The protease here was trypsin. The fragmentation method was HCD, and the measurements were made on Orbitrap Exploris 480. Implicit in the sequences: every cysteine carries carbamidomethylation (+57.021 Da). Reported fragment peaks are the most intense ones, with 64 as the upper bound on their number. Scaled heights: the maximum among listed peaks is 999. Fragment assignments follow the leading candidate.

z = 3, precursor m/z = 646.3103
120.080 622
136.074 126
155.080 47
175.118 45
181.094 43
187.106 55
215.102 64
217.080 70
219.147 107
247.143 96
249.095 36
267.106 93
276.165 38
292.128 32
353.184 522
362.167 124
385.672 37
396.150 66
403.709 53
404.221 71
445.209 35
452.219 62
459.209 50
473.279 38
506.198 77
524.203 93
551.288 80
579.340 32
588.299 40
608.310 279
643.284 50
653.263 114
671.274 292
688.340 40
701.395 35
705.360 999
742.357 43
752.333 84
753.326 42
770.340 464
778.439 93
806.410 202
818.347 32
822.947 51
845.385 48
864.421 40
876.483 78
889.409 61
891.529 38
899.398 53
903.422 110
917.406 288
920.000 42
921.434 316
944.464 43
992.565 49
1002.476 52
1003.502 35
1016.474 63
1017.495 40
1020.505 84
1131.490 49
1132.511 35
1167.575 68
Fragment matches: 175.118 is y1; 276.165 is y2; 404.221 is y3; 551.288 is y4; 608.310 is y5; 705.360 is y6; 353.184 is y6^2; 806.410 is y7; 403.709 is y7^2; 921.434 is y8; 1020.505 is y9; 1167.575 is y10; 267.106 is b2; 396.150 is b3; 524.203 is b4; 671.274 is b5; 770.340 is b6; 385.672 is b6^2; 917.406 is b7; 459.209 is b7^2; 1016.474 is b8; 1131.490 is b9; 688.340 is y6-NH3; 903.422 is y8-H2O; 452.219 is y8-H2O^2; 249.095 is b2-H2O; 506.198 is b4-H2O; 653.263 is b5-H2O; 752.333 is b6-H2O; 899.398 is b7-H2O; 889.409 is a7; 155.080 is internal-PG; 187.106 is internal-VD-CO; 215.102 is internal-VD; 217.080 is internal-DT; 219.147 is internal-FV-CO; 247.143 is internal-FV; 362.167 is internal-FVD; 120.080 is immonium F
First choice: EHEQFVFVDTPGFQTR
Reliability: 0.99
PTMs: none
Precursor error: -1.3 ppm
Intensity explained: 84%
Bonds covered: 14 of 15
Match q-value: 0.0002
Precursor neutral mass: 1935.909 Da
Order taken from the database: E1-H2